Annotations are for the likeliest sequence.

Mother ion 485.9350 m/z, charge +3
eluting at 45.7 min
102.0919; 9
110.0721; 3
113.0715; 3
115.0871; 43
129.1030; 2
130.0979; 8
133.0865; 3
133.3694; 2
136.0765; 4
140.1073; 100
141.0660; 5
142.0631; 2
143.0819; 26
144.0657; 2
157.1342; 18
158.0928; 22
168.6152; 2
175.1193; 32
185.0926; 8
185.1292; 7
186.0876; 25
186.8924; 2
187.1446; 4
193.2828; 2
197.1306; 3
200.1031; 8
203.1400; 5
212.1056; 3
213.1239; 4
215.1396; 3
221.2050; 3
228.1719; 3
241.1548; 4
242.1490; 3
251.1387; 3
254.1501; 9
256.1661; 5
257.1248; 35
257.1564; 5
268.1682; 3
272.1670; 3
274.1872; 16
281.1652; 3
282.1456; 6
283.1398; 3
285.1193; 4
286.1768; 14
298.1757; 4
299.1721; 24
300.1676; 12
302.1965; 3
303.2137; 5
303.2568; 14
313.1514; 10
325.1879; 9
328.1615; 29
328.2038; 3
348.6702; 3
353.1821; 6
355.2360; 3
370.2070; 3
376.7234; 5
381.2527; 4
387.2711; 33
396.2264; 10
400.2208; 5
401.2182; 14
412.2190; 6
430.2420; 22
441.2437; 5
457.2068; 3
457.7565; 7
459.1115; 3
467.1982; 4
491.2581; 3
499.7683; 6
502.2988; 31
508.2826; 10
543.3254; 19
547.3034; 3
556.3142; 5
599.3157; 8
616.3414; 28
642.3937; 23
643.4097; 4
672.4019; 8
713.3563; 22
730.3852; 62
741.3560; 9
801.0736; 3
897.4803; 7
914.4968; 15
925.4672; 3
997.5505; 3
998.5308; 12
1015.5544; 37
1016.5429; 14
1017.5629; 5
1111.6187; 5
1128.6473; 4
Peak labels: 115.09 (a2), 143.08 (b2), 157.13 (internal-AI-CO), 158.09 (y1-NH3), 175.12 (y1), 185.13 (internal-AI), 186.09 (internal-AN), 187.14 (internal-IT-CO), 197.13 (internal-IT-H2O), 215.14 (internal-IT), 257.12 (b3), 268.17 (internal-TK(+56.03)-H2O), 274.19 (y2), 286.18 (internal-TK(+56.03)), 299.17 (internal-K(+56.03)N), 300.17 (a4), 328.16 (b4), 370.21 (internal-ANAI), 387.27 (y3), 400.22 (internal-TK(+56.03)N), 412.22 (b8-NH3^2), 441.24 (b5), 457.21 (internal-NNDL), 457.76 (y7^2), 499.77 (y8-NH3^2), 502.30 (y4), 508.28 (y8^2), 556.31 (y9-NH3^2), 599.32 (y5-NH3), 616.34 (y5), 713.36 (y6-NH3), 730.39 (y6), 897.48 (y7-NH3), 997.55 (y8-H2O), 998.53 (y8-NH3), 1015.55 (y8), 1111.62 (y9-NH3), 1128.65 (y9)
Rank 1: AANAITK(+56.03)NNDLVR [fairly high]
Elemental formula: C61H106N20O21
Calculated mass: 1454.7841 Da
Intensity explained: 57%
Bond coverage: 11 of 12
Protein: Tropomodulin-3 (TMOD3, Q9NYL9)
Neutral mass: 1454.783 Da
Residues the ladder does not order: none

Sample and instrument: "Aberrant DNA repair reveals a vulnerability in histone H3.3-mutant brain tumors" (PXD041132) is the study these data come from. Organism of origin: Homo sapiens. Sample conditions: strain: U2OS; material: cells (histone gel bands from total extract). Proteolysis: trypsin. Instrument = Q Exactive HF; fragmentation = HCD.